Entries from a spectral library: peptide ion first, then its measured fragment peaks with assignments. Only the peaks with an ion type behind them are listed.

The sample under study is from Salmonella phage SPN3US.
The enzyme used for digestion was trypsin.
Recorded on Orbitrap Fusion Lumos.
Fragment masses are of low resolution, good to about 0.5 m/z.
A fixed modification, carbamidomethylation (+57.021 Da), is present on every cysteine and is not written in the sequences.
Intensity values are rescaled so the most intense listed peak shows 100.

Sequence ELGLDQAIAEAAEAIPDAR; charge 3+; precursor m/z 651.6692
458.3 : 100 = y4,
246.2 : 74 = y2,
642.4 : 58 = y6,
771.4 : 47 = y7,
571.3 : 37 = y5,
842.4 : 28 = y8,
727.4 : 24 = b7,
520.8 : 20 = b10++,
709.4 : 20 = b7-H2O,
272.2 : 19 = a3,
840.5 : 17 = b8,
913.5 : 17 = y9,
556.4 : 17 = b11++,
1040.5 : 14 = b10,
215.2 : 14 = a2,
456.3 : 13 = b9++,
591.8 : 11 = b12++,
911.5 : 10 = b9,
822.5 : 10 = b8-H2O,
441.2 : 9 = y4-NH3,
175.2 : 9 = y1
Assignment confidence: confident, 99%